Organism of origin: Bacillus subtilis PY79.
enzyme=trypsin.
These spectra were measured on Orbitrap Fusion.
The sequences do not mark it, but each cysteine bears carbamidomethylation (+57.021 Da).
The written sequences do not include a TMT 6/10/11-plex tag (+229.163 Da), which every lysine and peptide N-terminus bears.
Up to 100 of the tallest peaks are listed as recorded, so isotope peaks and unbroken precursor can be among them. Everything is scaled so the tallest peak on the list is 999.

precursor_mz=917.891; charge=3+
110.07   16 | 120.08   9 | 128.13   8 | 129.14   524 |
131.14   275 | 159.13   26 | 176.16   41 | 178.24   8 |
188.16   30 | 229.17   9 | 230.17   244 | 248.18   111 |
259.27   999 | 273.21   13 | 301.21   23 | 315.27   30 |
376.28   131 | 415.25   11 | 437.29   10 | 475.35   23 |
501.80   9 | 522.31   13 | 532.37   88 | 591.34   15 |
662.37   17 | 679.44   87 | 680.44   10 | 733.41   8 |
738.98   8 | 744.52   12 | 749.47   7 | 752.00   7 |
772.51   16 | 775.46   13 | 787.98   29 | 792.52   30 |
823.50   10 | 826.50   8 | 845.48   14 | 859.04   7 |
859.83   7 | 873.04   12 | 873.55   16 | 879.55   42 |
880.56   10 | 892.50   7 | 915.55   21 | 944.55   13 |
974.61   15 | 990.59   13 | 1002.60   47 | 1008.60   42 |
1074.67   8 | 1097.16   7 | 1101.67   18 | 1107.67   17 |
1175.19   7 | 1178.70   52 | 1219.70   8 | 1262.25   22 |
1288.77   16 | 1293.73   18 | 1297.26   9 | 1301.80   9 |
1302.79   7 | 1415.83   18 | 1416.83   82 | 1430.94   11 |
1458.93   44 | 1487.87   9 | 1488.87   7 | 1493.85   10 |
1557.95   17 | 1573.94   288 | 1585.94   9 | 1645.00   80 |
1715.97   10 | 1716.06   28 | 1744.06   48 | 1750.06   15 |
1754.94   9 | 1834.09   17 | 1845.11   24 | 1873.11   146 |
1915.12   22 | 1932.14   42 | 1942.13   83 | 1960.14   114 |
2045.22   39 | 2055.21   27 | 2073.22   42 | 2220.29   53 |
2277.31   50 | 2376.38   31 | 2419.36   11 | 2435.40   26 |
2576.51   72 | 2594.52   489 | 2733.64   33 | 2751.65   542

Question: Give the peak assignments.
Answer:
m/z 376.28: y1
m/z 475.35: y2
m/z 532.37: y3
m/z 679.44: y4
m/z 792.52: y5
m/z 879.55: y6
m/z 1008.60: y7
m/z 1107.67: y8
m/z 1178.70: y9
m/z 1293.73: y10
m/z 1750.06: y12
m/z 301.21: b1
m/z 415.25: b2
m/z 772.51: b3
m/z 437.29: b4++
m/z 1002.60: b5
m/z 501.80: b5++
m/z 1101.67: b6
m/z 1458.93: b7
m/z 1645.00: b9
m/z 1744.06: b10
m/z 1873.11: b11
m/z 1960.14: b12
m/z 2073.22: b13
m/z 2220.29: b14
m/z 2277.31: b15
m/z 2376.38: b16
m/z 1942.13: b12-H2O
m/z 2055.21: b13-H2O
m/z 273.21: a1
m/z 744.52: a3
m/z 974.61: a5
m/z 1430.94: a7
m/z 1716.06: a10
m/z 1845.11: a11
m/z 1932.14: a12
m/z 2045.22: a13
m/z 2751.65: p
m/z 120.08: immonium F
m/z 230.17: cleaved tag
m/z 128.13: reporter ion
m/z 129.14: reporter ion
m/z 131.14: reporter ion
m/z 680.44: y4 isotope
m/z 880.56: y6 isotope

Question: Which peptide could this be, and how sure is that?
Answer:
#1 ANKTEVKDAVESIFGVK (confidence 90%)

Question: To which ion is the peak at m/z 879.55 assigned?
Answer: Peak m/z 879.55 -> y6: the last 6 residues (SIFGVK), charge 1+.

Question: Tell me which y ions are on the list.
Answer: y1, y2, y3, y4, y5, y6, y7, y8, y9, y10 and y12.